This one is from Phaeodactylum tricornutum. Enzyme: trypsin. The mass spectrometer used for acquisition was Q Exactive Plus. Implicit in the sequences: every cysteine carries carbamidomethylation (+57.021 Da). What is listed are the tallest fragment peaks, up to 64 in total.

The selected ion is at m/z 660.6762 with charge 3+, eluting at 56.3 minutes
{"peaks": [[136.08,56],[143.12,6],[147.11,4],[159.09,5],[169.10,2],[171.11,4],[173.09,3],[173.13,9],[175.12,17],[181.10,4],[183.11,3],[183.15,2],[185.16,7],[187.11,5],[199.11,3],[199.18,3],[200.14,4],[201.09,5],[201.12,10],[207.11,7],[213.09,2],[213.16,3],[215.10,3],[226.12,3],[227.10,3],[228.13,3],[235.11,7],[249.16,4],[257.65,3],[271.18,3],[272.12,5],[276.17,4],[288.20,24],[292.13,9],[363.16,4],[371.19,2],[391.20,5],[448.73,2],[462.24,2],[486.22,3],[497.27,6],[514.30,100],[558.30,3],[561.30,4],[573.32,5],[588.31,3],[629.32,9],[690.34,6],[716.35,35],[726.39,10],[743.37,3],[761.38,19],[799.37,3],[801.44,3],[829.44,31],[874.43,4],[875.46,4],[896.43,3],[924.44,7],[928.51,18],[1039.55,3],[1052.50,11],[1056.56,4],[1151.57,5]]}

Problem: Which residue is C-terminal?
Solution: R, arginine.

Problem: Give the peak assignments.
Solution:
m/z 514.30: y4
m/z 136.08: immonium Y
m/z 716.35: y6
m/z 829.44: y7
m/z 288.20: y2
m/z 761.38: b7
m/z 928.51: y8
m/z 175.12: y1
m/z 1052.50: b9
m/z 201.12: int(LS)
m/z 173.13: int(LS-CO)
m/z 629.32: y5
m/z 292.13: int(YQ)
m/z 235.11: int(AY)
m/z 185.16: int(VL-CO)
m/z 207.11: int(AY-CO)
m/z 924.44: b8
m/z 497.27: y4-NH3
m/z 143.12: int(VA-CO)
m/z 690.34: b6
m/z 272.12: int(AEA)
m/z 391.20: b3
m/z 1151.57: b10
m/z 201.09: int(AE)
m/z 187.11: int(DV-CO)
m/z 1056.56: y9
m/z 276.17: b2
m/z 200.14: int(QV-CO)
m/z 561.30: b5
m/z 363.16: int(AYQ)
m/z 171.11: int(VA)
m/z 227.10: int(PE)
m/z 257.65: y4++
m/z 183.11: int(LS-H2O)
m/z 199.11: int(PE-CO)
m/z 228.13: int(QV)
m/z 743.37: b7-H2O
m/z 271.18: y2-NH3
m/z 1039.55: y9-NH3
m/z 213.16: int(VL)
m/z 215.10: int(DV)
m/z 173.09: int(AE-CO)
m/z 462.24: int(AYQV)
m/z 371.19: int(VAEA)
m/z 213.09: int(DP)

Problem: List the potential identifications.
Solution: FKDVAEAYQVLSDPELR
Confidence in the match: 99%
Also possible: -

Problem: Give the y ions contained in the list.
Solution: y1, y2, y4, y5, y6, y7, y8 and y9.

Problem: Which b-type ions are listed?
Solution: b2, b3, b5, b6, b7, b8, b9 and b10.

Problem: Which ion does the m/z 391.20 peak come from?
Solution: The peak at m/z 391.20 belongs to b3, i.e. the first 3 residues (FKD), charge 1+.

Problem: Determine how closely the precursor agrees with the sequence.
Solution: m/z (calc) = 660.6739; error = +3.4 ppm.